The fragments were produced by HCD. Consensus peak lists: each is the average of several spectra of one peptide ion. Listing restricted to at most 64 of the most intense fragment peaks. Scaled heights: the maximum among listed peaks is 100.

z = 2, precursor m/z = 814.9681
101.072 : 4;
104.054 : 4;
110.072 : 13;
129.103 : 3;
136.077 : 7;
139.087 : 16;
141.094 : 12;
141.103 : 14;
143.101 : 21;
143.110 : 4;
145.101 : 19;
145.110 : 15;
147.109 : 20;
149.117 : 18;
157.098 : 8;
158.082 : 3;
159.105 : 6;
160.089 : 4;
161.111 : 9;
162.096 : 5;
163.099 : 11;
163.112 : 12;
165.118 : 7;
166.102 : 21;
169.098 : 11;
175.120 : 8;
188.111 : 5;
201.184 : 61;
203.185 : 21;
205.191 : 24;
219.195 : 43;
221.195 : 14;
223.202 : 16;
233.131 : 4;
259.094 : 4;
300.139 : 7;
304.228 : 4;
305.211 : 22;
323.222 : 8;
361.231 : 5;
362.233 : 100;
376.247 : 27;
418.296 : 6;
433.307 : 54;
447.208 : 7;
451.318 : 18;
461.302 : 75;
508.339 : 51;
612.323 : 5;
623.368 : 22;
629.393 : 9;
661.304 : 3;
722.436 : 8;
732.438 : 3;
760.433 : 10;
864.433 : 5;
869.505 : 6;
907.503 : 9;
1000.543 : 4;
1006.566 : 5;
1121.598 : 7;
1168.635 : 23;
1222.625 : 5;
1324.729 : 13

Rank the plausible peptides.
[iTRAQ8plex]-GVPAMFVN[Deamidated]GK[iTRAQ8plex]
Confidence: confident, 99%

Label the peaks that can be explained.
451.32 y1+, 508.34 y2+, 623.37 y3+, 722.44 y4+, 869.51 y5+, 1000.54 y6+, 1168.64 y8+, 362.23 b1+, 461.30 b2+, 629.39 b4+, 760.43 b5+, 907.50 b6+, 1006.57 b7+, 1121.60 b8+, 433.31 a2+, 732.44 a5+, 141.10 internal PA-CO, 169.10 internal PA, 300.14 internal PAM, 447.21 internal PAMF, 661.30 internal PAMFVN[Deamidated], 104.05 immonium M, 305.21 intact tag

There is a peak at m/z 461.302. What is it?
Ion: b2+. m/z: 461.302. Corresponds to the first 2 residues (GV), charge 1+.

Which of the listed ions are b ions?
b1, b2, b4, b5, b6, b7 and b8.

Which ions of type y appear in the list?
y1, y2, y3, y4, y5, y6 and y8.

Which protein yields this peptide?
Thiol:disulfide interchange protein DsbA (dsbA, P0AEG4), residues 168 to 177.